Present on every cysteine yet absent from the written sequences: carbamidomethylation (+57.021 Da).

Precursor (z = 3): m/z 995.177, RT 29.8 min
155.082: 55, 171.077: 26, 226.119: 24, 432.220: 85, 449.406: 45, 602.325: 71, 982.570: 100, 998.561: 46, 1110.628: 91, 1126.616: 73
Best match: unidentified
Measured neutral mass: 2982.509 Da

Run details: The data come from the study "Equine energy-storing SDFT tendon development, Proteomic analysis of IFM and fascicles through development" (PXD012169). Biological source: Equus caballus. Conditions of this sample: material: superficial digital flexor tendon fascicles; time: foetus (6-9 months gestation). Proteolysis: trypsin. Instrument for these spectra: Q Exactive.